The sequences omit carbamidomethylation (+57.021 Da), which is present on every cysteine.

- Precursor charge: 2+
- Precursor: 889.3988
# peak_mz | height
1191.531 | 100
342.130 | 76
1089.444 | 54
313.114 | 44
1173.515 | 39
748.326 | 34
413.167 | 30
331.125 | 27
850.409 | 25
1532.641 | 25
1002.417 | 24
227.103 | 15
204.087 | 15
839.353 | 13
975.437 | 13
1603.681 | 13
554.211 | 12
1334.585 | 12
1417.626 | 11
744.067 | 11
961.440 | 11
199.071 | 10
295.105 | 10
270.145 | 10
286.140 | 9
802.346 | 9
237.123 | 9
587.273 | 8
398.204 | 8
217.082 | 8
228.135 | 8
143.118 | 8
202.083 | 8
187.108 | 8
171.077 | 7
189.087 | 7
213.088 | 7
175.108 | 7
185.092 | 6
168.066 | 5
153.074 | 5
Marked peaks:
175.11 y2 +VG
587.27 y6
1334.59 y12
217.08 b2 +ES
331.13 b3 +N
850.41 b7
1191.53 b10 +EPD
1417.63 b12 +PE
1532.64 b13 +D
1603.68 b14 +A
802.35 b14^2
228.14 y3-18
199.07 b2-18
313.11 b3-18
961.44 b8-18
1173.52 b10-18
189.09 a2
185.09 internal-PD-28
202.08 internal-SN
213.09 internal-PD
227.10 internal-EP
286.14 internal-DAV
342.13 internal-EPD
413.17 internal-PEDA
554.21 internal-PDPED
Best hit: ESNLSYREPDPEDAVG
Confidence in the match: 0.99
Competing matches: none in contention
Intensity explained: 69%; Bond coverage: 8 of 15; Protein: Lymphocyte-specific protein 1 (Lsp1, P19973); Taxon: Mus musculus; Measured neutral mass: 1776.783 Da

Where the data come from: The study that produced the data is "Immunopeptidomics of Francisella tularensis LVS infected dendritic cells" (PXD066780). Digestion: none; peptides measured without protease treatment. The instrument used was Q Exactive.